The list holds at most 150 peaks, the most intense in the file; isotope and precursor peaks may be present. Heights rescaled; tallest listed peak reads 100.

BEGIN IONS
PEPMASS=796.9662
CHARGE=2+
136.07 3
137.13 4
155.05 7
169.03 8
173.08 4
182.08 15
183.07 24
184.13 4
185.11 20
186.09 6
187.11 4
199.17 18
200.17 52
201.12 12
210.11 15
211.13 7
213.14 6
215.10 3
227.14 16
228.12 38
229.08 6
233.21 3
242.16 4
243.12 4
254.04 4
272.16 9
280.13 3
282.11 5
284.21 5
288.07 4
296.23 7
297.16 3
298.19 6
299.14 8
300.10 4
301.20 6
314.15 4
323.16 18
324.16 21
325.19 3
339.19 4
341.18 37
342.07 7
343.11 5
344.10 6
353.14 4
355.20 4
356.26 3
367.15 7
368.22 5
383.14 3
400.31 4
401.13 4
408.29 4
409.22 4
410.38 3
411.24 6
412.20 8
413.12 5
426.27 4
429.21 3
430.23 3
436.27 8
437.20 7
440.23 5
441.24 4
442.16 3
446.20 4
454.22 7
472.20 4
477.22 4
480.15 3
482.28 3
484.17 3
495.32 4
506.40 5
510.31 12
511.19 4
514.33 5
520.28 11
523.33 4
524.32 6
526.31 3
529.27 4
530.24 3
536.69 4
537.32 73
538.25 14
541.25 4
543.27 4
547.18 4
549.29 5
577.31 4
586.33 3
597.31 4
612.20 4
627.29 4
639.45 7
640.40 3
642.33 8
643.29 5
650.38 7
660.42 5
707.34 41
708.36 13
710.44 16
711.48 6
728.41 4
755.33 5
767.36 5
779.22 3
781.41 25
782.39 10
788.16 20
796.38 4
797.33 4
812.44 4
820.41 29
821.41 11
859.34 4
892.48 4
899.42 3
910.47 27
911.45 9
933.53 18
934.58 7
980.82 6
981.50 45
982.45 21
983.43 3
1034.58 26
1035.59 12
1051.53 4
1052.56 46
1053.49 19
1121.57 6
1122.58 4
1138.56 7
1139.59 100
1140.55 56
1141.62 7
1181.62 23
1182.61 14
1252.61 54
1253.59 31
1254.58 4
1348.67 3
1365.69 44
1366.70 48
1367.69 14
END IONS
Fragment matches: {"185.11": "y1+", "200.17": "a2+", "210.11": "b2-H2O+", "228.12": "b2+", "280.13": "y2-H2O+", "298.19": "y2+", "323.16": "b3-H2O+", "324.16": "b3-NH3+", "341.18": "b3+", "411.24": "y3+", "426.27": "a4+", "436.27": "b4-H2O+", "454.22": "b4+", "510.31": "y4+", "511.19": "y4+ isotope", "523.33": "b5-H2O+", "524.32": "b5-NH3+", "541.25": "b5+", "639.45": "y5+", "640.40": "y5+ isotope", "710.44": "y6+", "711.48": "y6+ isotope", "781.41": "y7+", "782.39": "y7+ isotope", "788.16": "prec-H2O++", "812.44": "b8+", "892.48": "y8-H2O+", "910.47": "y8+", "911.45": "y8+ isotope", "981.50": "y9+", "982.45": "y9+ isotope", "1034.58": "y10-H2O+", "1035.59": "y10-H2O+ isotope", "1052.56": "y10+", "1053.49": "y10+ isotope", "1121.57": "y11-H2O+", "1139.59": "y11+", "1140.55": "y11+ isotope", "1182.61": "b12+", "1252.61": "y12+", "1253.59": "y12+ isotope", "1365.69": "y13+"}
Candidate: QVLLSAAEAAEVILR(+10) (confidence 0.99)
Mods: a heavy SILAC label on R15 | Molecular formula: C64[13C]6H123N15[15N]4O22 | Calculated mass: 1591.9173 Da | Error: +0.4 ppm | Intensity explained: 52% | Backbone bonds with an ion: 13 of 14 | Protein: T-complex protein 1 subunit beta (CCT2, P78371) | Protein's organism: Homo sapiens | Measured neutral mass: 1591.918 Da | Residues the ladder does not order: Q1-V2

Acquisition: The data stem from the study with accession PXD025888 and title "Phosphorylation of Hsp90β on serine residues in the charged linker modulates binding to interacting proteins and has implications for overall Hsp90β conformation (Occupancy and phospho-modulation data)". This one is from Homo sapiens. Measured on Orbitrap Fusion. Fragment tolerance: 0.5 m/z.